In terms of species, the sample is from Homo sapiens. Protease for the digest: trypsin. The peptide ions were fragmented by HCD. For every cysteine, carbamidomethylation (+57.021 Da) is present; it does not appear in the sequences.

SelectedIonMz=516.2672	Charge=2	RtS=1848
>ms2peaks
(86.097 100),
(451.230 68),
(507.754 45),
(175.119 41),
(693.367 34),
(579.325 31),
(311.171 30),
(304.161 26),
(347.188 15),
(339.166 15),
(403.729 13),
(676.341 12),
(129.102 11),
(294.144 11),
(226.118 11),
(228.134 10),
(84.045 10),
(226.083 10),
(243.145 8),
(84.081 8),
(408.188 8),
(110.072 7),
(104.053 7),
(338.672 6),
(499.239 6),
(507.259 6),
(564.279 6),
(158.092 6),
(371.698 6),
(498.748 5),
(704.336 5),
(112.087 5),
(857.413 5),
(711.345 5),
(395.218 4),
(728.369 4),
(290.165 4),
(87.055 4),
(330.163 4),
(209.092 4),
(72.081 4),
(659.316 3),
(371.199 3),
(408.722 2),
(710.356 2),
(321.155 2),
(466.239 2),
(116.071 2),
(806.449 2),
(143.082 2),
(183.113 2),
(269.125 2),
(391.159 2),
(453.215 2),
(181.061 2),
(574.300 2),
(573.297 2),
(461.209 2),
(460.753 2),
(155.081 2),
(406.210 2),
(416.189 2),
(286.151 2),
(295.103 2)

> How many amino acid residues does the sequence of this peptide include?
Residues: 8.

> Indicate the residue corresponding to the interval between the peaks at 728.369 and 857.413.
Between the peaks lies a gap of 129.044, matching glutamate (E), for which the residue mass is 129.043.

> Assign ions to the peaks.
imm. L/I at 86.097; y3+ at 451.230; prec-NH3++ at 507.754; y1+ at 175.119; y5+ at 693.367; y4+ at 579.325; a3+ at 311.171; y2+ at 304.161; y5++ at 347.188; b3+ at 339.166; y6++ at 403.729; y5-NH3+ at 676.341; internal-NI at 228.134; a1+ at 84.045; b2+ at 226.083; internal-NK at 243.145; imm. K-NH3 at 84.081; y5-NH3++ at 338.672; prec-H2O++ at 507.259; b5-NH3+ at 564.279; y1-NH3+ at 158.092; imm. R-NH3 at 112.087; b7+ at 857.413; b6-NH3+ at 711.345; y6-NH3++ at 395.218; b6+ at 728.369; y4++ at 290.165; imm. N at 87.055; b6-H2O+ at 710.356; b3-H2O+ at 321.155; y6+ at 806.449; y7++ at 460.753; y2-H2O+ at 286.151

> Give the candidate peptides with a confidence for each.
(pyro)-QNINKFER
Estimated probability: 0.99

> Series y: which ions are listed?
y1, y2, y3, y4, y5, y6 and y7.